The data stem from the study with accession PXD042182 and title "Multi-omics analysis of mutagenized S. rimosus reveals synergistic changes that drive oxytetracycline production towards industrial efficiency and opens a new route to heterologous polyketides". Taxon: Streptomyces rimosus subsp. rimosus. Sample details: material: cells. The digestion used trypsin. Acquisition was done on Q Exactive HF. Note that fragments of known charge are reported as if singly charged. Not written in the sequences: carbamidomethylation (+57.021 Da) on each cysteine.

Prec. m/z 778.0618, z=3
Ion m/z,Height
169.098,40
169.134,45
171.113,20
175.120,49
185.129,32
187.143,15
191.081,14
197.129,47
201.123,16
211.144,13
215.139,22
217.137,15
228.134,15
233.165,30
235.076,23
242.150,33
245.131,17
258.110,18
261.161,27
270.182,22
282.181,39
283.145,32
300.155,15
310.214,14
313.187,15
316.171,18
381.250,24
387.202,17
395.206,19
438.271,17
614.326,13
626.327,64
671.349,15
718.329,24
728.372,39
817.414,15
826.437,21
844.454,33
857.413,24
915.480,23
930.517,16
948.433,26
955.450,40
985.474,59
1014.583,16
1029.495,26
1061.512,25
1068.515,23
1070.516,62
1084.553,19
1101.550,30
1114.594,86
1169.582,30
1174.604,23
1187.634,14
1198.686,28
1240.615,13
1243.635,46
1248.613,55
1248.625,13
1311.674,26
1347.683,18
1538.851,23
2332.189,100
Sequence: LFLDENGPVVFAAQIHADGYR [probable]
Calculated mass: 2331.1648 Da
Cleavages seen: 7 of 20
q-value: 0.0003
Protein match: N-acetylglucosamine repressor (nagC8, A0ABY3ZB98)
Taxon: Streptomyces rimosus
Measured neutral mass: 2331.164 Da
Residues the ladder does not order: L1-F2, L3-V9, A12-I15, H16-D18, G19-Y20
Peak annotations: 175.120 [y1], 395.206 [y3], 718.329 [y6], 1101.550 [y10], 1248.613 [y11], 1347.683 [y12], 261.161 [b2], 233.165 [a2], 2332.189 [parent]